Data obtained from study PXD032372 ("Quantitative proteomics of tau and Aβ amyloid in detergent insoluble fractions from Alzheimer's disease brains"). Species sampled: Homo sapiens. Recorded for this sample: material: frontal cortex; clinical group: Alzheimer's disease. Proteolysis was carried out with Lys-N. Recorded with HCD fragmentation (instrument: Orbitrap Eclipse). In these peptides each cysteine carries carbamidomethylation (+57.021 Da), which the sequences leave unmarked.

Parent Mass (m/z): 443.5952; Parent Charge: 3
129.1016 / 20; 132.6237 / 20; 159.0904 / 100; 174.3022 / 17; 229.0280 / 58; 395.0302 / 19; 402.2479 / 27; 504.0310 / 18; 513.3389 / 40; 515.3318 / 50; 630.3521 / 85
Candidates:
- KTVALWDLRNL, very likely, 90%
Modifications: none
Molecular formula: C61H101N17O16
Calculated mass: 1327.7612 Da
Backbone bonds with an ion: 4 of 10
Observed mass: 1327.764 Da
Residues whose order the peaks leave open: K1-L5, R9-L11
Assignments: 402.2479 (y3), 515.3318 (y4), 630.3521 (y5), 513.3389 (b5), 159.0904 (Imm-W)